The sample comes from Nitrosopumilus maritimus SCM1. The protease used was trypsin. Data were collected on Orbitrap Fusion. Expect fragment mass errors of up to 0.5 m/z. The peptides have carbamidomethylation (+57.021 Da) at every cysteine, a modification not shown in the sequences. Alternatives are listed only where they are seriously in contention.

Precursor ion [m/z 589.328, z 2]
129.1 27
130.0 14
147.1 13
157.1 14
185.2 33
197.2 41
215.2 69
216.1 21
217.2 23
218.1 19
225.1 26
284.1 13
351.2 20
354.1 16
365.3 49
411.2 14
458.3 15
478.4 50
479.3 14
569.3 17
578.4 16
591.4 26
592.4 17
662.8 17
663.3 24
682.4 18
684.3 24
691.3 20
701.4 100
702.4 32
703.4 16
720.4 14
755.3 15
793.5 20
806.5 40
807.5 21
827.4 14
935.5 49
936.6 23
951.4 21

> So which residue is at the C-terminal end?
Lysine [K].

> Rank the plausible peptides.
1. EIESQIIFAK - 0.99

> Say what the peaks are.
{"147.1": "y1", "218.1": "y2", "365.3": "y3", "478.4": "y4", "591.4": "y5", "806.5": "y7", "935.5": "y8", "129.1": "y1-18", "225.1": "b2-18", "354.1": "b3-18", "569.3": "b5-18", "682.4": "b6-18", "215.2": "a2", "479.3": "y4 isotope", "807.5": "y7 isotope", "936.6": "y8 isotope"}

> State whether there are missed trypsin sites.
None.

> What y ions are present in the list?
y1, y2, y3, y4, y5, y7 and y8.